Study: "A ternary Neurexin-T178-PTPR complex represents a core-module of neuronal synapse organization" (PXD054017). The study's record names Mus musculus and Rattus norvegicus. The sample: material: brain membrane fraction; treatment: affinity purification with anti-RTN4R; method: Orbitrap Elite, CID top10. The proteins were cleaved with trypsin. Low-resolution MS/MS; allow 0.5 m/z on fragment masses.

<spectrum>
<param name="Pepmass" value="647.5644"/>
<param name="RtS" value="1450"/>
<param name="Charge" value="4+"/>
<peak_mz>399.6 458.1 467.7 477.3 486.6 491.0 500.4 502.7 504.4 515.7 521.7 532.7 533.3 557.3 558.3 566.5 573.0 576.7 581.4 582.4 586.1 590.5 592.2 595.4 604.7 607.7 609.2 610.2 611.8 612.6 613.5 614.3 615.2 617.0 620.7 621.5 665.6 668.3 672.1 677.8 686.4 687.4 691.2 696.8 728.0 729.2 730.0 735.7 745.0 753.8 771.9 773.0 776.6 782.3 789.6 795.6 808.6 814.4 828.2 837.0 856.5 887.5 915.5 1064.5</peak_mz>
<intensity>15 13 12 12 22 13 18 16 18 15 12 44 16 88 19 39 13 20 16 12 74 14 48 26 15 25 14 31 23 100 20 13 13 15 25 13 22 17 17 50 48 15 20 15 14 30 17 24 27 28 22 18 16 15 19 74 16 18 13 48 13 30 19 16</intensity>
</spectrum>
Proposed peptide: SEGH[Carbamidomethyl]EEKPLPPAQSQTQEGGPAAGK
Estimated confidence: outside chance
Alternative assignments: SEGHEEK[Carbamidomethyl]PLPPAQSQTQEGGPAAGK - outside chance; SE[Carbamidomethyl]GHEEKPLPPAQSQTQEGGPAAGK - outside chance; SEGHE[Carbamidomethyl]EKPLPPAQSQTQEGGPAAGK - outside chance
Positional isomers that this scan does not fully resolve.
Neutral mass: 2586.228 Da
Fragment annotation, assuming the first: 500.4 y6 | 557.3 y7 | 686.4 y8 | 814.4 y9 | 915.5 y10 | 1064.5 b9 | 532.7 b9++ | 581.4 b10++ | 729.2 b13++ | 837.0 b15++ | 887.5 b16++ | 592.2 b16+++ | 677.8 b18+++ | 795.6 b23+++ | 665.6 y14++ or b12++ | 558.3 y7 isotope | 687.4 y8 isotope